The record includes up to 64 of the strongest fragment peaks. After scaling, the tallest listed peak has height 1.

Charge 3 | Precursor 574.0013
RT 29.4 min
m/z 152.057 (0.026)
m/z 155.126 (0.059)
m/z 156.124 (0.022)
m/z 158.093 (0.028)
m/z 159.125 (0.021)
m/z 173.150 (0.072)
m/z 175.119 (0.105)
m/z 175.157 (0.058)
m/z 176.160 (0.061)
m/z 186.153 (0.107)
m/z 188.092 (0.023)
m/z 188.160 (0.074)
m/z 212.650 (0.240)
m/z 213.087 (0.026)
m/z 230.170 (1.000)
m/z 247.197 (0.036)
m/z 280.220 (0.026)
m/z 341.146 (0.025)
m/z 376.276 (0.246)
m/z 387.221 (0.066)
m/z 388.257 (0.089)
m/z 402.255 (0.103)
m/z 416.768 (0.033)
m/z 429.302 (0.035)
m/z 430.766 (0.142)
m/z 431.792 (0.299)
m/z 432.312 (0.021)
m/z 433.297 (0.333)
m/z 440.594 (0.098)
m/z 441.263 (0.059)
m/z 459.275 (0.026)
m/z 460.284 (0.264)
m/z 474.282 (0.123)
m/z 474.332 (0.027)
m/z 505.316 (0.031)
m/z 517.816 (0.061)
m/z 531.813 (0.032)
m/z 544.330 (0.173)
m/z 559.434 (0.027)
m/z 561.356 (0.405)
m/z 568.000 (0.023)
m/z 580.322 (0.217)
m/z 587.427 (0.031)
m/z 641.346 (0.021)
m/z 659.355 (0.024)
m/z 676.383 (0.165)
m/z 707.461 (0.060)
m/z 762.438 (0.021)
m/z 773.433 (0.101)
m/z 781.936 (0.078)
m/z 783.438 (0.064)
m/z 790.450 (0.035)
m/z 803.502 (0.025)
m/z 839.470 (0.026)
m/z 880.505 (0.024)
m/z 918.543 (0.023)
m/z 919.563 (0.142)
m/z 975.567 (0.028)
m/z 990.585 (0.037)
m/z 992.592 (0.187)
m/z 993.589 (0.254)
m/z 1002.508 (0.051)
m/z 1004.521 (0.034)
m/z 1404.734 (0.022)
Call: [TMT6plex]-K[TMT6plex]SEGSPN[Deamidated]QGK[TMT6plex] - 99%
Formula: C65[13C]12H129N16[15N]3O24; Calculated monoisotopic mass: 1718.9771 Da; Explained intensity: 50%; Bond coverage: 8 of 9; Species: Mus musculus
Assignments:
| m/z | ion |
|---|---|
| 376.276 | y1 |
| 433.297 | y2 |
| 561.356 | y3 |
| 676.383 | y4 |
| 773.433 | y5 |
| 387.221 | y5(2+) |
| 587.427 | b1 |
| 803.502 | b3 |
| 402.255 | b3(2+) |
| 430.766 | b4(2+) |
| 474.282 | b5(2+) |
| 580.322 | b7(2+) |
| 544.330 | y3-17 |
| 659.355 | y4-17 |
| 559.434 | a1 |
| 568.000 | precursor-18(3+) |
| 341.146 | int PN[Deamidated]Q |
| 230.170 | whole tag |

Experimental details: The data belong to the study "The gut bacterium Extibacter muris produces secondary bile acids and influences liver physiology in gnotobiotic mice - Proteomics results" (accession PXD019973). Species sampled: Mus musculus. Sample details: material: liver. Protein digestion was performed with trypsin. Source instrument: Q Exactive HF.